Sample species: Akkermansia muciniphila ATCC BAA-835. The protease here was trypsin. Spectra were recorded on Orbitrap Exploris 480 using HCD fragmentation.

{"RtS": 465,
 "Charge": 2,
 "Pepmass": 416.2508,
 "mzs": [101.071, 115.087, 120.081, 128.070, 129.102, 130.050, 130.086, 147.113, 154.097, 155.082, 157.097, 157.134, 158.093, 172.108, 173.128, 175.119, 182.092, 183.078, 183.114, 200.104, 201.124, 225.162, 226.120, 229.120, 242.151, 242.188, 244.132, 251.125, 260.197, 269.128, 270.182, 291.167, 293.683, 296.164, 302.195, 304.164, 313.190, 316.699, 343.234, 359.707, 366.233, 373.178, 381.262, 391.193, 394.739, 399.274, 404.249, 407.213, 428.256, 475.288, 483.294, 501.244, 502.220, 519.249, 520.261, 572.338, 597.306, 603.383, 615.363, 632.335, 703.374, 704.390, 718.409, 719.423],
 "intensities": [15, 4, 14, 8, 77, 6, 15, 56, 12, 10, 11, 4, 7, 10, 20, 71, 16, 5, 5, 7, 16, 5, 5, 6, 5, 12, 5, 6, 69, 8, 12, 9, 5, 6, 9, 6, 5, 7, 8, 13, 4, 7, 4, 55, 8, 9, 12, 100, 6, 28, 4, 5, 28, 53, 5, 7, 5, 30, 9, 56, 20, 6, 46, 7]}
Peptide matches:
* LDKALGSK, 99%
Modifications: none
Molecular formula: C36H66N10O12
Bonds covered: 6 of 7
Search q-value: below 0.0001
Organism: Akkermansia muciniphila
Stretches of unproven order: G6-S7
Assigned peaks:
147.113	y1
291.167	y3
404.249	y4
475.288	y5
603.383	y6
302.195	y6++
718.409	y7
359.707	y7++
229.120	b2
129.102	y1-H2O
130.086	y1-NH3
293.683	y6-NH3++
201.124	a2
242.151	int. ALG